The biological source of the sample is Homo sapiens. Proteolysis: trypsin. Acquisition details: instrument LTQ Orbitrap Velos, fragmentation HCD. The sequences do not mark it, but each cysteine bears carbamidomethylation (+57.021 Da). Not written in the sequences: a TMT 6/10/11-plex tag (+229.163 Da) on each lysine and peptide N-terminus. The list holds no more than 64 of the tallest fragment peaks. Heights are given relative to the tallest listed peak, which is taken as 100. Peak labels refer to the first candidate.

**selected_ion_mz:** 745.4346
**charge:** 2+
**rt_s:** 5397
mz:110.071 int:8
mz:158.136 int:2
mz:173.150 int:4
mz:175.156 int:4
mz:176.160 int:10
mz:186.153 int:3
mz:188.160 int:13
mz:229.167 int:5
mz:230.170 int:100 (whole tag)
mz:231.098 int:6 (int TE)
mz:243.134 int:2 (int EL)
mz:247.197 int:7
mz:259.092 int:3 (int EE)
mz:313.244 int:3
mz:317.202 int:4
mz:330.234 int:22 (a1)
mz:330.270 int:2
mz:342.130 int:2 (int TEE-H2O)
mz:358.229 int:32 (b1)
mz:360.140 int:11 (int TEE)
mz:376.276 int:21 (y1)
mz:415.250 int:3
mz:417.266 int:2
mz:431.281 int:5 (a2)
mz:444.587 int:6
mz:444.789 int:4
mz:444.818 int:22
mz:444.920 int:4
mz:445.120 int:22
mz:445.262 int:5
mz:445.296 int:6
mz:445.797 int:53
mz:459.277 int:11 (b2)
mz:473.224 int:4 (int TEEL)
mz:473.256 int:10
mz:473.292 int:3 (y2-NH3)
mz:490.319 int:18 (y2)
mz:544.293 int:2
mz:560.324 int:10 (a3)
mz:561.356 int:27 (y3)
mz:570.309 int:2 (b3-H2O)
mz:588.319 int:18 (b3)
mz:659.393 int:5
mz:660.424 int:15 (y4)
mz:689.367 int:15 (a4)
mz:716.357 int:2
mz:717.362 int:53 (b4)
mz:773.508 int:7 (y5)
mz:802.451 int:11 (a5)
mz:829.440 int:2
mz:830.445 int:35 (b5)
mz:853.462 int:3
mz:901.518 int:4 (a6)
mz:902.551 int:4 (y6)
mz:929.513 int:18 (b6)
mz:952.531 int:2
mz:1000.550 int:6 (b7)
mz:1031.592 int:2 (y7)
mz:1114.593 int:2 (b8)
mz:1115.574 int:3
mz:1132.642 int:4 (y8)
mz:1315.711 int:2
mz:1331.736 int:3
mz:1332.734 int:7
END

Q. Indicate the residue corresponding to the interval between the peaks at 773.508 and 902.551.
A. With a residue mass of 129.043, glutamate (E) matches the gap of 129.043.

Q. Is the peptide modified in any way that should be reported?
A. No modifications to list.

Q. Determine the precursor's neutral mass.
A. 1488.855 Da, found by subtracting 1.00728 from the m/z and multiplying the difference by 2.

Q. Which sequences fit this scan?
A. QTEELVANK (very high, 99%)

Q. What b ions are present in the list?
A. b1, b2, b3, b4, b5, b6, b7 and b8.

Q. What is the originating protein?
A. Semenogelin-1 (SEMG1, P04279), residues 197 to 205.